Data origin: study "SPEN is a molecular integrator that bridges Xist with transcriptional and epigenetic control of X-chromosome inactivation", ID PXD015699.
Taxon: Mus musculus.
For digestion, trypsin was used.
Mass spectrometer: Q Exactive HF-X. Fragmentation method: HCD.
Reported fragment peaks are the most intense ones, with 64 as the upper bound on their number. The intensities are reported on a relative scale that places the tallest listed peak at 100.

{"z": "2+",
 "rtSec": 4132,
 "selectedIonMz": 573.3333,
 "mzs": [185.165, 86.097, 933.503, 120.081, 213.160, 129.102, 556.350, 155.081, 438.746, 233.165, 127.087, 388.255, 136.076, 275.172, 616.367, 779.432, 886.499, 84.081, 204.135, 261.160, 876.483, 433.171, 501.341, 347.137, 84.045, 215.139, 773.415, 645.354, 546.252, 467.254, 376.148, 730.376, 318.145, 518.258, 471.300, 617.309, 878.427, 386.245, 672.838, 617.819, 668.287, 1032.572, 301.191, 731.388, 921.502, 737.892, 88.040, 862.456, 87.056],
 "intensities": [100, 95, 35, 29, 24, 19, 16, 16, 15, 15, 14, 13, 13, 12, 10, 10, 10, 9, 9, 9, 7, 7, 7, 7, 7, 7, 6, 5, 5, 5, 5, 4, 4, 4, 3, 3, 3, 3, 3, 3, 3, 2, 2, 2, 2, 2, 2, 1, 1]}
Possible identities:
1. LVGPYDILAGK [almost certain]
Modifications: none | Molecular formula: C54H88N12O15 | Calculated mass: 1144.6492 Da | Error: +2.5 ppm | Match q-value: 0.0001 | Residues whose order the peaks leave open: G10-K11
Fragment matches: a(2) = 185.165; immonium L/I = 86.097; y(9) = 933.503; b(2) = 213.160; y(1)-H2O = 129.102; internal GP = 155.081; y(8) 2+ = 438.746; internal GP-CO = 127.087; y(4) = 388.255; immonium Y = 136.076; y(3) = 275.172; y(6) = 616.367; y(7) = 779.432; immonium K-NH3 = 84.081; y(2) = 204.135; y(8) = 876.483; internal GPYD = 433.171; y(5) = 501.341; y(9) 2+ = 467.254; internal PYD = 376.148; internal GPY = 318.145; y(10) = 1032.572; immonium D = 88.040